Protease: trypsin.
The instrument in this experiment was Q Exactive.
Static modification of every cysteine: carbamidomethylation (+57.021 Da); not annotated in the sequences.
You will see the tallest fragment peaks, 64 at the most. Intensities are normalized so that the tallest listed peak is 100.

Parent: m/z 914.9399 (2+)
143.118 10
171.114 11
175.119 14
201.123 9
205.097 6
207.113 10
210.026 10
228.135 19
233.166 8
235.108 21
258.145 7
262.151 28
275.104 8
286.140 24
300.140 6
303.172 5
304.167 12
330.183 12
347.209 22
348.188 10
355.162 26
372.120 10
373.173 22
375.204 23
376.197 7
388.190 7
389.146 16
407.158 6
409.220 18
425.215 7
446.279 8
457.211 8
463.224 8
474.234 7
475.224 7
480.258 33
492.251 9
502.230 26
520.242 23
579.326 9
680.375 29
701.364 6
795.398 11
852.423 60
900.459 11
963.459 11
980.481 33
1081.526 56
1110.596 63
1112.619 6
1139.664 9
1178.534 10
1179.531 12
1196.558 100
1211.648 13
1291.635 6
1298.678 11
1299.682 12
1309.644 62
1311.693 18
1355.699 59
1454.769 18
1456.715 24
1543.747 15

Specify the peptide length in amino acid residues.
It has 17 residues.

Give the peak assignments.
y(1) +R = 175.119 | y(2) +S = 262.151 | y(3) +F = 409.220 | y(4) +A = 480.258 | y(5) +V = 579.326 | y(6) +T = 680.375 | y(7) +D = 795.398 | y(8) +G = 852.423 | y(9) +Q = 980.481 | y(10) +T = 1081.526 | y(11) +D = 1196.558 | y(12) +L = 1309.644 | y(13) +F = 1456.715 | y(14) +S = 1543.747 | b(3) +GN(+0.98)I = 286.140 | b(4) +S = 373.173 | b(5) +F = 520.242 | y(9)-NH3 = 963.459 | y(11)-NH3 = 1179.531 | y(12)-H2O = 1291.635 | b(4)-H2O = 355.162 | b(5)-H2O = 502.230 | a(3) = 258.145 | int. VA-CO = 143.118 | int. VA = 171.114 | int. IS = 201.123 | int. SF-CO = 207.113 | int. SF = 235.108

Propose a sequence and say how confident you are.
GN(+0.98)ISFLDTQGDTVAFSR
Chance of being right: 95%